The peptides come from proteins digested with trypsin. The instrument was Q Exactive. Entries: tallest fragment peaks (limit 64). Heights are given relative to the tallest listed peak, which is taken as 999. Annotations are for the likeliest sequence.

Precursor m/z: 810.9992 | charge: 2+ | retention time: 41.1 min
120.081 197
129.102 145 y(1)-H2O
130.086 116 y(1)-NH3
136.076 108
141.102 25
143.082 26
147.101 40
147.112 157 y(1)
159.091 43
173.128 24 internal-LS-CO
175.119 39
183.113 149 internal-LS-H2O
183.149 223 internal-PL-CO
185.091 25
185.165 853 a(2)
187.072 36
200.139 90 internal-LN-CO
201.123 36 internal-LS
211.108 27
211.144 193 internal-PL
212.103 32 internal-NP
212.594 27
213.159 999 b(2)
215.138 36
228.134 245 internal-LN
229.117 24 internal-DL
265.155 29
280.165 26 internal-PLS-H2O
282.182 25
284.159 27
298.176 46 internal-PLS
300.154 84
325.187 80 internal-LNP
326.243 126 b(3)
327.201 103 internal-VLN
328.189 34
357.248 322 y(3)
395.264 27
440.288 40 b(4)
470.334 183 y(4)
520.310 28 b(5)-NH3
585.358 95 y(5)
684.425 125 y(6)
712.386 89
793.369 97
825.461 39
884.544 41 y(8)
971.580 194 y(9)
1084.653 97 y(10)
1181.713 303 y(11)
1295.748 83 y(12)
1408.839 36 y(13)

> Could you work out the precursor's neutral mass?
M = (m/z − 1.00728) × 2 = 1619.984 Da.

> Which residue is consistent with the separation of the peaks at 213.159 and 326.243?
The peaks are 113.084 apart, matching leucine or isoleucine (L/I) with residue mass 113.084.

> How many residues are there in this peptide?
It contains 15 residues.

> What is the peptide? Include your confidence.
{"IVLNPLSSLVDLPLK": "99%"}

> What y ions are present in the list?
y1, y3, y4, y5, y6, y8, y9, y10, y11, y12 and y13.

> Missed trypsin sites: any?
The peptide contains none.